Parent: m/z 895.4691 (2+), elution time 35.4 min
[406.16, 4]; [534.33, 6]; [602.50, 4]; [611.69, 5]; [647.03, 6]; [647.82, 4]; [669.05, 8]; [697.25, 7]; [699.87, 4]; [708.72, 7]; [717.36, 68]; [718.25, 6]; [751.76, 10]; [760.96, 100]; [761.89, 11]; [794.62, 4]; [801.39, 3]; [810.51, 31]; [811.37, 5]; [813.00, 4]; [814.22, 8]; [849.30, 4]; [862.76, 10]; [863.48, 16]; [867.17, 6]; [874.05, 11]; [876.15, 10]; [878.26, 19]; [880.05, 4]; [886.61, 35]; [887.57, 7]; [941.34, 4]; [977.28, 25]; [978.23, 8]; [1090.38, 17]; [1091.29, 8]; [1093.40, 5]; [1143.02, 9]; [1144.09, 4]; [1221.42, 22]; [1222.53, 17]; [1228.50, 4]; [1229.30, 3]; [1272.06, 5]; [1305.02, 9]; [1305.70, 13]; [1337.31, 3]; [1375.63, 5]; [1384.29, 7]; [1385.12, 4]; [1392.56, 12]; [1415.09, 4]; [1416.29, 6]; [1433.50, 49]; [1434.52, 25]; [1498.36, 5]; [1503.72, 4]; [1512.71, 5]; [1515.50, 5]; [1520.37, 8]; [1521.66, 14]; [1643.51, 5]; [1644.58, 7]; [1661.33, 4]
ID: GLVSPDMLTNDIQMKK (99%)
PTMs: none
Elemental formula: C76H132N20O25S2
Theoretical neutral mass: 1788.9114 Da
Protein match: Trigger factor (tig, A0A2T5ILQ5)
Residues: 399-414
Neutral mass: 1788.924 Da
Fragment matches:
mz,ion
406.16,y3
669.05,y11++
717.36,y12++
751.76,y13-H2O++
760.96,y13++
810.51,y14++
876.15,y7
886.61,parent-H2O++
977.28,y8
978.23,y8 iso1
1090.38,y9
1091.29,y9 iso1
1221.42,y10
1222.53,y10 iso1
1228.50,a12
1433.50,y12
1434.52,y12 iso1
1515.50,b14
1643.51,b15
1644.58,b15 iso1

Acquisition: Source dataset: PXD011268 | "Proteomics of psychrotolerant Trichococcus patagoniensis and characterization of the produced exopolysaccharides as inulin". Sampled organism(s): Trichococcus patagoniensis. Sample conditions: strain: DSM 18806T; material: cells; treatment: growth at 30 °C; extract: French press lysate, in-gel tryptic digest; fraction: gel slice b. Digestion protease: trypsin. Setup: LTQ Orbitrap, CID. Fragments were measured at unit resolution, so match them within 0.5 m/z.